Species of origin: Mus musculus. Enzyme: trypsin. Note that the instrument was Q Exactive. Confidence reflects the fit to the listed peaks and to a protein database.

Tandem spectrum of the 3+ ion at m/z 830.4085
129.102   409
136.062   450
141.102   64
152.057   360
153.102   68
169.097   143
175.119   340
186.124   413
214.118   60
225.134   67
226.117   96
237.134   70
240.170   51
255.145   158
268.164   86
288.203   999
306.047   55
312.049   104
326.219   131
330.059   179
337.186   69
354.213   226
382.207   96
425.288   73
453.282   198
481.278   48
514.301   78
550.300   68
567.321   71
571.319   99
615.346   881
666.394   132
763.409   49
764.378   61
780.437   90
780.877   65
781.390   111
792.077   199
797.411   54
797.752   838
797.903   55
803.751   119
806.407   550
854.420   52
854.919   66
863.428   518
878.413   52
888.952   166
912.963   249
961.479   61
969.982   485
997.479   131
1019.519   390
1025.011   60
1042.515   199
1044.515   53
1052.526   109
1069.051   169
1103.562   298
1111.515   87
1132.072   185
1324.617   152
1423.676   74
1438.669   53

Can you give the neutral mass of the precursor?
2488.204 Da, where the mass equals 3 times (m/z − 1.00728).

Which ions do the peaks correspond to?
y1 +R: 175.119
y2 +I: 288.203
y4 +PE: 514.301
y5 +T: 615.346
y9: 1042.515
y14++: 806.407
y15++ +N: 863.428
y16++ +V: 912.963
y17++ +N: 969.982
y18++ +V: 1019.519
y19++ +V: 1069.051
b2 +KG: 186.124
b8: 878.413
y15-H2O++: 854.420
y15-NH3++: 854.919
y17-NH3++: 961.479
y20-H3PO4++: 1103.562
y21-H3PO4++: 1132.072
b2-NH3: 169.097
b3-H3PO4: 255.145
b4-H3PO4: 354.213
b5-H3PO4: 453.282
b6-H3PO4: 567.321
b7-H3PO4: 666.394
b8-H3PO4: 780.437
b17-H3PO4++: 888.952
b20-H3PO4++: 1052.526
precursor-H3PO4+++: 797.752
VN internal: 214.118
PQ internal: 226.117

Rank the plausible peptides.
KGS[Phospho]VVNVNPTNTRPQSDTPEIR
Certainty: 99%

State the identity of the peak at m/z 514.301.
mz=514.301; ion=y4; description=the last 4 residues (PEIR), charge 1+

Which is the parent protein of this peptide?
Mitogen-activated protein kinase kinase kinase kinase 4 (Map4k4, P97820), residues 892 to 913 (not unique: other genes encoding it, 1).